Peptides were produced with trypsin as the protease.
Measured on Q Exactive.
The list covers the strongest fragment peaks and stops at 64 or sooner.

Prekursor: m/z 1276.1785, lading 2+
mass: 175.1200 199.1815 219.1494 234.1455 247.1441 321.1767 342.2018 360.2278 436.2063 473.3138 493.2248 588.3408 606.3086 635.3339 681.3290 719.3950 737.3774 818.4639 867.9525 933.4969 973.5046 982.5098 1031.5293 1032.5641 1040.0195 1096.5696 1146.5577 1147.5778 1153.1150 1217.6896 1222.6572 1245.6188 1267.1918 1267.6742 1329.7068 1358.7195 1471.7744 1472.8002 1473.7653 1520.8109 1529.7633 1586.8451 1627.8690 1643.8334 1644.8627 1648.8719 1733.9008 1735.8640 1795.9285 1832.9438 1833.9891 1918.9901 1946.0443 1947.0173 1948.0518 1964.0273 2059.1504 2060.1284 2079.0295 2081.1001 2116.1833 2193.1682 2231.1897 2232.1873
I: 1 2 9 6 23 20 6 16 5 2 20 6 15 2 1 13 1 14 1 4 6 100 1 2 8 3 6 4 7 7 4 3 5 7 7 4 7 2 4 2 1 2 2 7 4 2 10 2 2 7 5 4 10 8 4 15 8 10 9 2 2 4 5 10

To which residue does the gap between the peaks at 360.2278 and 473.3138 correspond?
Difference 113.0860, in line with leucine or isoleucine (L/I) (residue mass 113.0841).

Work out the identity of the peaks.
a2 219.15, y2 234.15, b2 247.14, y3 321.18, internal-IID 342.20, b3 360.23, y4 436.21, b4 473.31, y5 493.22, b5 588.34, y6 606.31, internal-PAFYR 635.33, y7 719.40, y8 818.46, y9 933.50, y18-H2O(2+) 973.50, y18(2+) 982.51, y19-NH3(2+) 1031.53, y10 1032.56, y19(2+) 1040.02, y20(2+) 1096.57, y21(2+) 1153.12, b10 1222.66, precursor-H2O(2+) 1267.19, precursor-NH3(2+) 1267.67, y13 1329.71, y15 1648.87, b15 1733.90, y16 1795.93, b16 1832.94, b17 1946.04, y18-NH3 1947.02, y18 1964.03, b18 2059.15, y19 2079.03, b19 2116.18, b20 2231.19, b20 13C 2232.19

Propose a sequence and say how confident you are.
FVIIDPAFYRPAEVDVLLGDSSK (0.99)